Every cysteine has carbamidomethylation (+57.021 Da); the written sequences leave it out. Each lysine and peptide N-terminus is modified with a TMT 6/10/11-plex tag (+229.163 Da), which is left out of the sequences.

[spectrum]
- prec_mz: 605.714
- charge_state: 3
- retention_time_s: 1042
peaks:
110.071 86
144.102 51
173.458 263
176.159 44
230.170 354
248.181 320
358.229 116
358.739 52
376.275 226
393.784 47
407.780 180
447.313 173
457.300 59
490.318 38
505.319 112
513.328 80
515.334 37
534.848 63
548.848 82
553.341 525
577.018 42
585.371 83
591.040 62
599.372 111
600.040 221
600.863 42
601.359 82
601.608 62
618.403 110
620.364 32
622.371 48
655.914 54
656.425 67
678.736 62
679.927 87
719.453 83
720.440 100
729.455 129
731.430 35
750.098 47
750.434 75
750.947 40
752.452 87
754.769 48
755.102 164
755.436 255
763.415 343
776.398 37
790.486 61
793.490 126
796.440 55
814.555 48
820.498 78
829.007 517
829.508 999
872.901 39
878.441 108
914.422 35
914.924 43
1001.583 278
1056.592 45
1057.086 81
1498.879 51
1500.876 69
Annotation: 376.275 is y1 +K, 505.319 is y2 +E, 618.403 is y3 +L, 719.453 is y4 +T, 790.486 is y5 +A, 1001.583 is y7 +PN, 679.927 is y8++ +K, 729.455 is y9++ +V, 358.229 is b1 +Q, 457.300 is b2 +V, 814.555 is b3 +K, 407.780 is b3++, 513.328 is b5++ +PN, 548.848 is b6++ +A, 599.372 is b7++ +T, 655.914 is b8++ +L, 720.440 is b9++ +E, 600.040 is parent-NH3+++, 230.170 is tag ion
Ranking:
#1 QVKPNATLEK (confidence 99%)
Formula: C73[13C]12H146N17[15N]3O22
Bonds covered: 8 of 9
Precursor neutral mass: 1814.120 Da
Order not shown by the fragments: P4-N5

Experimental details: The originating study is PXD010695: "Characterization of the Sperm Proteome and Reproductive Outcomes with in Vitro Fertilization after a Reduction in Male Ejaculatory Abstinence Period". Organism of origin: Homo sapiens. Recorded for this sample: material: sperm from semen; clinical group: normal. Protease for the digest: trypsin. Instrument = Orbitrap Fusion; fragmentation = HCD.